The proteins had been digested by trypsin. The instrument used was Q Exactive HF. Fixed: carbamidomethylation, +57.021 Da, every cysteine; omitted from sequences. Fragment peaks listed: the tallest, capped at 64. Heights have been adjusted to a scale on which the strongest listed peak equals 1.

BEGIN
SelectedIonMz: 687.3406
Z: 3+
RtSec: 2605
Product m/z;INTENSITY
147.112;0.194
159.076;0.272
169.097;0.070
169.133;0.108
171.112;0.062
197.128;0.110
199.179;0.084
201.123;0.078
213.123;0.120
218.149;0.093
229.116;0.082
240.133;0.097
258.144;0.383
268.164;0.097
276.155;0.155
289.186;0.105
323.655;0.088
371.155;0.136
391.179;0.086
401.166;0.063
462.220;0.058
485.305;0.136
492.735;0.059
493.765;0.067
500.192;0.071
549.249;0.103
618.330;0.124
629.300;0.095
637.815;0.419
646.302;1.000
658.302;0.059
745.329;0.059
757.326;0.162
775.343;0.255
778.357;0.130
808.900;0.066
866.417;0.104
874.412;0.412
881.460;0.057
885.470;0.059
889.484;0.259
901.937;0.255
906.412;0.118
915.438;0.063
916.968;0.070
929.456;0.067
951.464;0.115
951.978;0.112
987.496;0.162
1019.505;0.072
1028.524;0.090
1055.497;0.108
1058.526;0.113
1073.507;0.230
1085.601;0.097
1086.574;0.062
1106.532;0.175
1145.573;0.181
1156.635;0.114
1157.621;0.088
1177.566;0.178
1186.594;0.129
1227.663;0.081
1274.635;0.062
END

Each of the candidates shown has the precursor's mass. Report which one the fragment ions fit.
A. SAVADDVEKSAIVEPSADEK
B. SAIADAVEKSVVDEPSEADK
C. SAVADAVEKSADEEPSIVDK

SAVADDVEKSAIVEPSADEK, listed as A. The number of matched b and y ions is 22 for A, 9 for B and 7 for C.

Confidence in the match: 0.99
Ion assignments: 147.11 = y1+; 159.08 = b2+; 171.11 = int AV; 201.12 = int VE-CO; 229.12 = int VE; 240.13 = b3-H2O+; 258.14 = b3+; 276.16 = y2+; 323.66 = y6++; 371.16 = int PSAD; 391.18 = y3+; 401.17 = int VADD; 462.22 = y4+; 492.74 = b10-H2O++; 549.25 = y5+; 646.30 = y6+; 658.30 = b7+; 757.33 = y7-H2O+; 775.34 = y7+; 808.90 = y15++; 866.42 = y16++; 874.41 = y8+; 901.94 = y17++; 915.44 = b9+; 951.46 = y18++; 987.50 = y9+; 1055.50 = b11-H2O+; 1058.53 = y10+; 1073.51 = b11+; 1145.57 = y11+; 1186.59 = b12+
Probable second peptide in the scan: VPASLQCPTCLK, charge 2, m/z 687.35; its peaks: 197.13 = b2+; 268.16 = b3+; 618.33 = y5+; 778.36 = y6+; 906.41 = y7+; 1019.51 = y8+; 1106.53 = y9+; 1177.57 = y10+